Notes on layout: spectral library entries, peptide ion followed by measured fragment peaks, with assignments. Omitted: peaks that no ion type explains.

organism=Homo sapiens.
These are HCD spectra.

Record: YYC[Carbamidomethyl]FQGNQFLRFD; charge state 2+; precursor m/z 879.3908
m/z 101.07 (I 7) [imm(Q)], m/z 120.08 (I 35) [imm(F)], m/z 133.04 (I 34) [imm(C(cam))], m/z 136.08 (I 100) [imm(Y)],
m/z 233.16 (I 8) [internal FL-CO], m/z 261.16 (I 6) [internal FL], m/z 276.13 (I 6) [internal FQ], m/z 280.11 (I 27) [internal C[Carbamidomethyl]F-CO],
m/z 299.14 (I 66) [a2], m/z 308.11 (I 9) [internal C[Carbamidomethyl]F], m/z 324.10 (I 9) [internal YC[Carbamidomethyl]], m/z 327.13 (I 19) [b2],
m/z 417.26 (I 4) [internal FLR], m/z 420.19 (I 5) [y3-NH3], m/z 436.16 (I 8) [internal C[Carbamidomethyl]FQ], m/z 437.21 (I 24) [y3],
m/z 447.20 (I 4) [internal FQGN], m/z 487.16 (I 18) [b3], m/z 550.30 (I 11) [y4], m/z 697.37 (I 18) [y5],
m/z 808.40 (I 5) [y6-NH3], m/z 825.42 (I 8) [y6], m/z 922.44 (I 4) [y7-NH3], m/z 939.47 (I 11) [y7],
m/z 979.47 (I 5) [y8-NH3], m/z 996.49 (I 51) [y8], m/z 1106.53 (I 4) [y9-H2O], m/z 1107.52 (I 19) [y9-NH3],
m/z 1124.55 (I 26) [y9], m/z 1254.59 (I 4) [y10-NH3], m/z 1271.62 (I 31) [y10], m/z 1431.65 (I 22) [y11]
Conf.: very high